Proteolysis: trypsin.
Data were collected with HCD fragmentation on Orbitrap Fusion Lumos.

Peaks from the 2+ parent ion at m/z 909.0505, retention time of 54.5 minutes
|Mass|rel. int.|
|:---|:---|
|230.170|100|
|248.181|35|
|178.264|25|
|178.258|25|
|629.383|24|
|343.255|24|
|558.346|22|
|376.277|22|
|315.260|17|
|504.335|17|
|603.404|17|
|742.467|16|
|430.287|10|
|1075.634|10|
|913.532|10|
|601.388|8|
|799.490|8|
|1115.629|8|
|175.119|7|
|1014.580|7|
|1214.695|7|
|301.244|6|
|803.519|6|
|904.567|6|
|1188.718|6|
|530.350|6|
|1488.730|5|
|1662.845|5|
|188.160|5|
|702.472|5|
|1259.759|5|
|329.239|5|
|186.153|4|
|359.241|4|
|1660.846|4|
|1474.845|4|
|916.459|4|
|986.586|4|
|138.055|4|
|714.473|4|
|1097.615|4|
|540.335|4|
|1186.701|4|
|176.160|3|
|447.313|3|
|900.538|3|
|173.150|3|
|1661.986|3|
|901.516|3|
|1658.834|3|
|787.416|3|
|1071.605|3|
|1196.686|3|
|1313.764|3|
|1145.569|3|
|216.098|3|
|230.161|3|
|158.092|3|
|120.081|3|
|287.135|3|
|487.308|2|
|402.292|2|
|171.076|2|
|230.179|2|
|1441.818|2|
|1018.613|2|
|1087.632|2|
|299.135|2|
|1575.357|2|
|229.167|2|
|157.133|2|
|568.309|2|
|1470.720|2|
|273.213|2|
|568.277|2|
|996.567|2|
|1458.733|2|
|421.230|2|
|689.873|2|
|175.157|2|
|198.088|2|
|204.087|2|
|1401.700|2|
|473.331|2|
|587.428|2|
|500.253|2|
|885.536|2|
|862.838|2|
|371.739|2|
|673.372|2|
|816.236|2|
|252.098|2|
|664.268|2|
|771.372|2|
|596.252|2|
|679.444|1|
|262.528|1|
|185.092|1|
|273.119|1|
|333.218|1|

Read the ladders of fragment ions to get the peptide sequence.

Precursor m/z 909.0505 at 2+ works out to 1816.086 Da neutral mass.

Reading from the C-terminal end, the y series starts at water plus a proton (19.018):
y1 376.277: +357.259 = K(+229.16)
y2 504.335: +128.058 = Q
y3 603.404: +99.069 = V
y4 702.472: +99.068 = V
y5 803.519: +101.047 = T
y6 904.567: +101.048 = T
y7 1018.613: +114.046 = N
y8 1075.634: +57.021 = G
y9 1188.718: +113.084 = L/I
y10 1259.759: +71.041 = A
y12 1474.845: +215.086 = tentatively N + T, or Q + S, order unknown
Last y ion to whole peptide (MH+): 342.25 = L/I with the terminal +229.16

From a start of one proton (1.007), the b ions read from the N-terminal end:
b1 343.255: +342.248 = L/I with the terminal +229.16
b2 430.287: +87.032 = S
b3 558.346: +128.059 = Q
b4 629.383: +71.037 = A
b5 742.467: +113.084 = L/I
b6 799.490: +57.023 = G
b7 913.532: +114.042 = N
b8 1014.580: +101.048 = T
b9 1115.629: +101.049 = T
b10 1214.695: +99.066 = V
b11 1313.764: +99.069 = V
b12 1441.818: +128.054 = Q
From the final b ion to the whole peptide (MH+ minus water): 357.27 = K(+229.16)

The peptide (tmt)-LSQALGNTTVVQK(tmt) is the match, with a theoretical mass of 1816.082 Da. The steps do not tell L from I, so the letters chosen there are not shown by the ladders.

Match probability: 99%
Identified fragments: {"int. SQ-H2O": 198.088, "int. SQ": 216.098, "cleaved tag": 230.170, "int. GNT": 273.119, "int. SQA": 287.135, "a1": 315.260, "b1": 343.255, "y1": 376.277, "a2": 402.292, "b2": 430.287, "y2-NH3": 487.308, "y2": 504.335, "a3": 530.350, "b3-H2O": 540.335, "b3": 558.346, "a4": 601.388, "y3": 603.404, "b4": 629.383, "y4": 702.472, "a5": 714.473, "b5": 742.467, "b6": 799.490, "y5": 803.519, "a7": 885.536, "p-NH3++": 900.538, "y6": 904.567, "b7": 913.532, "a8": 986.586, "b8-H2O": 996.567, "b8": 1014.580, "y7": 1018.613, "y8": 1075.634, "a9": 1087.632, "b9-H2O": 1097.615, "b9": 1115.629, "a10": 1186.701, "y9": 1188.718, "b10-H2O": 1196.686, "b10": 1214.695, "y10": 1259.759, "b11": 1313.764, "b12": 1441.818, "y12": 1474.845}